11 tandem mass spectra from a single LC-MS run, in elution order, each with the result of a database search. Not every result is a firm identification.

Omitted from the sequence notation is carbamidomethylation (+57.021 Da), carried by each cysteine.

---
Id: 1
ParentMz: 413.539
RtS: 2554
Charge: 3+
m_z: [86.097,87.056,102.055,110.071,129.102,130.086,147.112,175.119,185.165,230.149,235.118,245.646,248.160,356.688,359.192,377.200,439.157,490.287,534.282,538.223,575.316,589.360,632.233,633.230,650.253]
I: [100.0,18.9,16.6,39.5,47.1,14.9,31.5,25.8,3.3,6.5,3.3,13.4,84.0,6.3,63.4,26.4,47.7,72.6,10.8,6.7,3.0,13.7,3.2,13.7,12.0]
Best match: QTYCPVLAMR [0.45]; or QTYCPVIAMR [0.45]
Explained peaks (top candidate): immonium L/I = 86.097 | y1 = 175.119 | y4^2+ = 245.646 | y3-18 = 359.192 | y3 = 377.200 | y4 = 490.287 | y5 = 589.360 | b5-17 = 633.230 | b5 = 650.253

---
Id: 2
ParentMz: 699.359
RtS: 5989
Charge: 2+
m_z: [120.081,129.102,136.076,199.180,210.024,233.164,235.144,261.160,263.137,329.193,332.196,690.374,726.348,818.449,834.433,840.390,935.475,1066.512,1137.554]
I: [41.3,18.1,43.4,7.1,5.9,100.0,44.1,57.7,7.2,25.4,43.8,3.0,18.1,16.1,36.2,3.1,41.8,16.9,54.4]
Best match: FIAMTGSGNSTLAK [0.90]
Theoretical neutral mass: 1396.7021 Da
Protein match: Arabinose 5-phosphate isomerase (PP_1806, Q88LX1)
Species: Pseudomonas putida
Explained peaks: immonium F = 120.081 | y1-18 = 129.102 | a2 = 233.164 | b2 = 261.160 | b3 = 332.196 | y7 = 690.374 | y9 = 834.433 | y10 = 935.475 | y11 = 1066.512 | y12 = 1137.554

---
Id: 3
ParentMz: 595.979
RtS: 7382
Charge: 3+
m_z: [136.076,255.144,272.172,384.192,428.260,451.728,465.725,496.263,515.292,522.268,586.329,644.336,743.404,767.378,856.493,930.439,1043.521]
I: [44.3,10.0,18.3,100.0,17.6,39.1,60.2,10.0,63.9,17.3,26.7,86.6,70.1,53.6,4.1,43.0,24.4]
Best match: RAHSVTDYLVESGVPR [0.90]
Theoretical neutral mass: 1784.9169 Da
Protein match: OmpA family protein (PP_1121, Q88NT3)
Species: Pseudomonas putida
Explained peaks: immonium Y = 136.076 | y2-17 = 255.144 | y2 = 272.172 | b7^2+ = 384.192 | y4 = 428.260 | b8^2+ = 465.725 | y5 = 515.292 | b9^2+ = 522.268 | y6 = 644.336 | y7 = 743.404 | b7 = 767.378 | y8 = 856.493 | b8 = 930.439 | b9 = 1043.521

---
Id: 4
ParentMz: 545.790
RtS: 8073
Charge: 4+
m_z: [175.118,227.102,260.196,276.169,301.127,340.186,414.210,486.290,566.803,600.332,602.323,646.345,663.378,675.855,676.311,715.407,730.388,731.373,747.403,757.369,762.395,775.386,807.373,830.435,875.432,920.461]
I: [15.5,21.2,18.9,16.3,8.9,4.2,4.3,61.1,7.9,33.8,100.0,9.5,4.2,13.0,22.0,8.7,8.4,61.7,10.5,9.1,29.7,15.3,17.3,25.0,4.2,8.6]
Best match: FKAEASLKEQAFVMNPEIK [0.99]
Theoretical neutral mass: 2179.1347 Da
Protein match: Elongation factor Ts (tsf, Q88MH9)
Species: Pseudomonas putida
Explained peaks: internal PE = 227.102 | y2 = 260.196 | b2 = 276.169 | internal PEI = 340.186 | y4 = 486.290 | b10^2+ = 566.803 | y5 = 600.332 | b11^2+ = 602.323 | b12^2+ = 675.855 | y6 = 731.373 | b7 = 747.403 | y7 = 830.435

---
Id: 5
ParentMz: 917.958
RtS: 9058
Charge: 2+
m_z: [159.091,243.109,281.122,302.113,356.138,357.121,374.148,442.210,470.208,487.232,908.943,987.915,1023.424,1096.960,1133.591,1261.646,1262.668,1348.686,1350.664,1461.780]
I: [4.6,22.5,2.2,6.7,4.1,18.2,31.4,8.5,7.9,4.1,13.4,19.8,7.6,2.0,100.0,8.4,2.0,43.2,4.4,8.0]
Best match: QNMISQPSQASEVIFR [0.90]
Theoretical neutral mass: 1833.9043 Da
Protein match: Tol-Pal system protein TolB (tolB, P0A173)
Species: Pseudomonas putida
Explained peaks: b2 = 243.109 | b3-18 = 356.138 | b3-17 = 357.121 | b3 = 374.148 | b4-17 = 470.208 | b4 = 487.232 | parent-18^2+ = 908.943 | y10 = 1133.591 | y11 = 1261.646 | y12 = 1348.686 | y13 = 1461.780

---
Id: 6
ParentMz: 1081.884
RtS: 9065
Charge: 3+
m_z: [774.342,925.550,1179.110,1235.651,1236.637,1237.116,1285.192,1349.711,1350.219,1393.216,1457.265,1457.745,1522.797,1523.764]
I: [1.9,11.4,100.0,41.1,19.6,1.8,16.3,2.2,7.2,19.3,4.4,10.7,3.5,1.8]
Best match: AQMGASEVLPTGGTAFISVRDDDKPQVAGVAR [0.90]
Theoretical neutral mass: 3242.6354 Da
Protein match: Carbamoyl phosphate synthase large chain (carB, Q88DU6)
Species: Pseudomonas putida
Explained peaks: b8 = 774.342 | y9 = 925.550 | y23^2+ = 1179.110 | y24^2+ = 1235.651 | y25^2+ = 1285.192 | y26^2+ = 1349.711 | y27^2+ = 1393.216 | y29^2+ = 1457.265 | y30^2+ = 1522.797

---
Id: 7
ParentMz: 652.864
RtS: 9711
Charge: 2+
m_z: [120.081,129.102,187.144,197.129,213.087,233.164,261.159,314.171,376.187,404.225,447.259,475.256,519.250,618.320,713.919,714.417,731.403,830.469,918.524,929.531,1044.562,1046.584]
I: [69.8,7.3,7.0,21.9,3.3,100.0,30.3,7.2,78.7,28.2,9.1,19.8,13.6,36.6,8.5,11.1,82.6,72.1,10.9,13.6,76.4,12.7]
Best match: FIDVVIVDTAGR [0.99]
Theoretical neutral mass: 1303.7136 Da
Protein match: Signal recognition particle protein (ffh, Q88MV7)
Species: Pseudomonas putida
Explained peaks: immonium F = 120.081 | a2 = 233.164 | b2 = 261.159 | internal DVV = 314.171 | b3 = 376.187 | y4 = 404.225 | a4 = 447.259 | b4 = 475.256 | y5 = 519.250 | y6 = 618.320 | y7 = 731.403 | y8 = 830.469 | y9 = 929.531 | y10 = 1044.562

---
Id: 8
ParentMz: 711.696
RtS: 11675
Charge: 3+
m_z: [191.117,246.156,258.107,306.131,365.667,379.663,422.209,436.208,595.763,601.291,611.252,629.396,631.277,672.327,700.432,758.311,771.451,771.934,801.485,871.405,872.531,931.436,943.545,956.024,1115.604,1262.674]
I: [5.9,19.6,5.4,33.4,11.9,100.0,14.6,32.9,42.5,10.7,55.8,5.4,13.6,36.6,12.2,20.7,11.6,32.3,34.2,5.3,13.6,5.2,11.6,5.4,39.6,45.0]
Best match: DRDSHFIFGDAATAVLLER [0.45]; or DRDSHFIFGDAATAVLIER [0.45]; or DRDSHFIFGDAATAVIIER [0.05]
Explained peaks (top candidate): internal DAA = 258.107 | b5^2+ = 306.131 | b6^2+ = 379.663 | b7^2+ = 436.208 | b10^2+ = 595.763 | b5 = 611.252 | y5 = 629.396 | b11^2+ = 631.277 | y6 = 700.432 | b6 = 758.311 | y7 = 801.485 | b7 = 871.405 | y8 = 872.531 | y9 = 943.545 | y11 = 1115.604 | y12 = 1262.674

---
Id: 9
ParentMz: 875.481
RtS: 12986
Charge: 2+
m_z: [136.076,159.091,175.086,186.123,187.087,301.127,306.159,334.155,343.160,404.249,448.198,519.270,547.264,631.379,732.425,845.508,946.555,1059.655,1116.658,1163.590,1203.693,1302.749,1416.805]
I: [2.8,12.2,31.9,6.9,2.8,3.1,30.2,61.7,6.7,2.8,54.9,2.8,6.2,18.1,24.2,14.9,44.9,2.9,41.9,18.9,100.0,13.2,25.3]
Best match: FWNVSGITLTGGLSGIK [0.99]
Theoretical neutral mass: 1748.9461 Da
Protein match: Paraquat-inducible protein B (PP_0599, Q88Q96)
Species: Pseudomonas putida
Explained peaks: immonium W = 159.091 | internal WN = 301.127 | a2 = 306.159 | b2 = 334.155 | y4 = 404.249 | b3 = 448.198 | a4 = 519.270 | b4 = 547.264 | y7 = 631.379 | y8 = 732.425 | y9 = 845.508 | y10 = 946.555 | y12 = 1116.658 | y13 = 1203.693 | y15 = 1416.805

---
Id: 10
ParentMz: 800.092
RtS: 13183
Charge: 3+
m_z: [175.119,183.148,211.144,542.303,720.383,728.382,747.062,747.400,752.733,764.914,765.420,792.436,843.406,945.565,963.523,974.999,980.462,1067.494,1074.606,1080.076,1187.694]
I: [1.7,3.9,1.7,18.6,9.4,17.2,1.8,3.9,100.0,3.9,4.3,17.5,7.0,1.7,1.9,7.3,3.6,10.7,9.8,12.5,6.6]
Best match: AAPPLSGAQLAQLLSHDWPGNVR [0.90]
Theoretical neutral mass: 2397.2553 Da
Protein match: C4-dicarboxylate transport transcriptional regulatory protein (dctD-III, Q88N15)
Species: Pseudomonas putida
Explained peaks: y1 = 175.119 | y5 = 542.303 | y20^3+ = 720.383 | y6 = 728.382 | y21^3+ = 752.733 | y7 = 843.406 | y18^2+ = 974.999 | y8 = 980.462 | y9 = 1067.494 | y20^2+ = 1080.076

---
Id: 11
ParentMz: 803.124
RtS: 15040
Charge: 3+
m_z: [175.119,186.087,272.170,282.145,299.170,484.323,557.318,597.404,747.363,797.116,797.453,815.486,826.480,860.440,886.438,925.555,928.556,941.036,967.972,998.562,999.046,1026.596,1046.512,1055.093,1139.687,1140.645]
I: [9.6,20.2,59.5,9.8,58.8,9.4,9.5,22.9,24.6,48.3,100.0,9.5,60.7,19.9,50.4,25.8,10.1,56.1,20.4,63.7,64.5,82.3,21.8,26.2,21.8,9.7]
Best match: QGLLDGLQSLDKITVNDILVPR [0.99]
Theoretical neutral mass: 2406.3482 Da
Protein match: CBS domain protein (PP_1459, Q88MV9)
Species: Pseudomonas putida
Explained peaks: y1 = 175.119 | b2 = 186.087 | y2 = 272.170 | b3-17 = 282.145 | b3 = 299.170 | y4 = 484.323 | y5 = 597.404 | parent-18^3+ = 797.116 | parent-17^3+ = 797.453 | y7 = 826.480 | y8 = 925.555 | y17^2+ = 941.036 | y18^2+ = 998.562 | y9 = 1026.596 | y19^2+ = 1055.093 | y10 = 1139.687

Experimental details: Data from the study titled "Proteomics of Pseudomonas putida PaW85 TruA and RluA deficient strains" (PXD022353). Material from Pseudomonas putida KT2440 was analysed. Recorded for this sample: strain: PaW85 (KT2440 isogenic); material: whole cells; genotype: wild type; medium: M9 glucose + casamino acids; time: mid-log phase. Protease: trypsin. Data acquired on LTQ Orbitrap XL.